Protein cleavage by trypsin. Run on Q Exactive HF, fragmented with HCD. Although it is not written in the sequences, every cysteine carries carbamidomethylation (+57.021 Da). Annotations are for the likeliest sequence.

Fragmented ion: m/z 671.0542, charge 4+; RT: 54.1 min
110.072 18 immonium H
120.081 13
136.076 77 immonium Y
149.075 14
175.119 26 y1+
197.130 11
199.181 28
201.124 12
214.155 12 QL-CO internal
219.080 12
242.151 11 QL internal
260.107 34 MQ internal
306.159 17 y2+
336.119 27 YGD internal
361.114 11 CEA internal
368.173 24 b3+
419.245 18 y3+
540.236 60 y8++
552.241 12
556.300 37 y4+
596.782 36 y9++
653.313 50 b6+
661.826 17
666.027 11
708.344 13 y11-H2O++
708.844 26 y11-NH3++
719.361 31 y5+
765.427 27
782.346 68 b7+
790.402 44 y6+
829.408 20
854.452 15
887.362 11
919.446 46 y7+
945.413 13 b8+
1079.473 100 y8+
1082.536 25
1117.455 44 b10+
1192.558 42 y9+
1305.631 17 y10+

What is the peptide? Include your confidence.
- MVHN(+0.98)GIEYGDMQLICEAYHLMR - 90%

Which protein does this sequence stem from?
6-phosphogluconate dehydrogenase, decarboxylating (PGD, A0A3S5ZPM3), residues 261 to 282.